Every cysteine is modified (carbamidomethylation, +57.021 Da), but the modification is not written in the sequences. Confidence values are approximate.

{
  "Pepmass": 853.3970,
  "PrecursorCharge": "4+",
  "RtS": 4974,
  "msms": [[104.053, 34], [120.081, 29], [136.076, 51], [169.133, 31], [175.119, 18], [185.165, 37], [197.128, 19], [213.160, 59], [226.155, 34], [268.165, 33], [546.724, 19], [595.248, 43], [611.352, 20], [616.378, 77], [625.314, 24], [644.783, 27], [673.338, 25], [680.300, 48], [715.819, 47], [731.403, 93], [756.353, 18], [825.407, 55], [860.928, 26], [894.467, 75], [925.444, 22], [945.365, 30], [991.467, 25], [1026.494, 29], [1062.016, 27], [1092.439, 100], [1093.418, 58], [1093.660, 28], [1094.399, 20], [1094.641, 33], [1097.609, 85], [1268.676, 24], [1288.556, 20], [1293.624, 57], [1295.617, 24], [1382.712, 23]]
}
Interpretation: CCNHPYLFPVAAMEAPKMPNGMYDGSALIR
P(correct): 0.90
Mods: only the fixed ones; Mass error: +1.5 ppm; Matched intensity: 69%; Backbone bonds with an ion: 14 of 29; Source protein: Chromodomain-helicase-DNA-binding protein 4 (CHD4, Q14839); Neutral mass: 3409.559 Da; Stretches of unproven order: C1-L7, P16-M18, P19-M22, G25-I29
Fragment ions:
ion	m/z
immonium M	104.053
immonium F	120.081
immonium Y	136.076
internal PV-CO	169.133
y1	175.119
internal PV	197.128
internal PK	226.155
internal PVA	268.165
b8(2+)	546.724
b9(2+)	595.248
y6	616.378
internal PKMPNG	625.314
b10(2+)	644.783
b11(2+)	680.300
b12(2+)	715.819
y7	731.403
y15(2+)	825.407
y16(2+)	860.928
y8	894.467
y17(2+)	925.444
b7	945.365
y19(2+)	1026.494
y20(2+)	1062.016
b8	1092.439
b10	1288.556
y12	1293.624

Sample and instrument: In terms of species, the sample is from Homo sapiens. The sample: extract: whole proteome; method: triplex SILAC (light/medium/heavy), basic reversed-phase fractionation, Q Exactive; silac mix: light DMSO, medium lenalidomide 1 uM, heavy lenalidomide 10 uM; fraction: 02. The protease here was trypsin. Fragmentation technique: HCD.